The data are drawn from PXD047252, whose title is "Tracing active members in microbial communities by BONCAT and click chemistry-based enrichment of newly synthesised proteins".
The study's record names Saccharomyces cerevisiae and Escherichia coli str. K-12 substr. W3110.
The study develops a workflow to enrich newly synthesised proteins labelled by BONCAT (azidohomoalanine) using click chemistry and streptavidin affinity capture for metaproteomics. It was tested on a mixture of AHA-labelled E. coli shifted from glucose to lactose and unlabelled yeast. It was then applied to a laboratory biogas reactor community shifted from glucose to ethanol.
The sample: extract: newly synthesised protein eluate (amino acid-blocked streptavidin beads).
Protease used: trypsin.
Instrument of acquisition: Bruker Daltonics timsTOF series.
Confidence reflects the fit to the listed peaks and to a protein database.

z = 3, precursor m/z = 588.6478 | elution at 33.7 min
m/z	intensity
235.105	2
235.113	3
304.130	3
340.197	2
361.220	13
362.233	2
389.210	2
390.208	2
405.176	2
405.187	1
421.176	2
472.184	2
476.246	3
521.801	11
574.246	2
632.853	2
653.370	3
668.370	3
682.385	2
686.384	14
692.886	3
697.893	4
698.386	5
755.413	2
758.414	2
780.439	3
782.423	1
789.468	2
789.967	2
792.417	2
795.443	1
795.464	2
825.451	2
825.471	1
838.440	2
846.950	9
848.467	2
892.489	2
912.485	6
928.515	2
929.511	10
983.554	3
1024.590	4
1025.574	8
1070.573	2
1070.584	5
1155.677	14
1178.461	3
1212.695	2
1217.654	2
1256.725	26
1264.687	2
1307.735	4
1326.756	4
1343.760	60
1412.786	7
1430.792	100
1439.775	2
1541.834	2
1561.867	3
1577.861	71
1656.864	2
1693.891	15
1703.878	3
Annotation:
ion	m/z
y3	361.220
b4	421.176
y4	476.246
y9++	521.801
y6-H2O	668.370
y6	686.384
y14-H2O++	780.439
y7-NH3	825.451
y15-NH3++	838.440
y15++	846.950
y8-NH3	912.485
y8	929.511
y9-H2O	1024.590
y9-NH3	1025.574
y10	1155.677
y11	1256.725
y12-NH3	1326.756
y12	1343.760
y13-H2O	1412.786
y13	1430.792
y14	1577.861
Peptide call: ADFSSTILSRPIDVSR
Certainty: 99%
Modified residues: none
Molecular formula: C76H126N22O26
Monoisotopic mass: 1762.9214 Da
Explained intensity: 77%
Cleavages seen: 11 of 15
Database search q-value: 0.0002
Protein match: Phosphoserine aminotransferase (serC, Q8XEA7)
Protein's organism: Escherichia coli
Measured neutral mass: 1762.922 Da
Cleavage: one end was not made by the enzyme